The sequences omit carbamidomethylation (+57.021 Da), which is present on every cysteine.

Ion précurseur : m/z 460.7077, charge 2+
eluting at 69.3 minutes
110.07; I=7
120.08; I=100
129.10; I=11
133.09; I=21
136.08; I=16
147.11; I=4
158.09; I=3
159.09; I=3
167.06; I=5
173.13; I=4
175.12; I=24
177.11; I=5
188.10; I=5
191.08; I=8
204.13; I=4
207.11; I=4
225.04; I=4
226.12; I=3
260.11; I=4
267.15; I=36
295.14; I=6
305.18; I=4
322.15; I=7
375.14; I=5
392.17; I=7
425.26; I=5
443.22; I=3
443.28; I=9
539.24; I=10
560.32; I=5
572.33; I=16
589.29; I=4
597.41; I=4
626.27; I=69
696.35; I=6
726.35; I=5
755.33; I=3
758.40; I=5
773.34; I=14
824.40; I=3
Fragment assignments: [(120.08, "Imm-F"), (158.09, "y1-17"), (175.12, "y1"), (267.15, "a2"), (295.14, "b2"), (375.14, "y3-17"), (392.17, "y3"), (539.24, "y4"), (626.27, "y5"), (755.33, "y6-18"), (773.34, "y6")]
Rank 1: FFSFCGR (prob. 0.99)
Elemental formula: C43H57N11O10S
Error: -0.2 ppm
From protein: RNA recognition motif domain (A0A0F7SIF5)
Position in protein: 24-30
Observed mass: 919.401 Da

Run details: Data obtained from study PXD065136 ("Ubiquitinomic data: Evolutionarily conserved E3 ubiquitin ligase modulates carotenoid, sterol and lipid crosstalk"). Derived from Phaffia rhodozyma. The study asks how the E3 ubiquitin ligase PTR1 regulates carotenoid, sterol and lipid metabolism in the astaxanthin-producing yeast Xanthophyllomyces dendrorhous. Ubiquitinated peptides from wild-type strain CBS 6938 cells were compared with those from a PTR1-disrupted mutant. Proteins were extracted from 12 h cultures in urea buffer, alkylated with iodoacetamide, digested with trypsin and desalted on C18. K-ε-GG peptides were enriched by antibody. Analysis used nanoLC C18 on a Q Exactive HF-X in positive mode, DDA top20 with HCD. enzyme=trypsin. Setup: Q Exactive HF-X, HCD.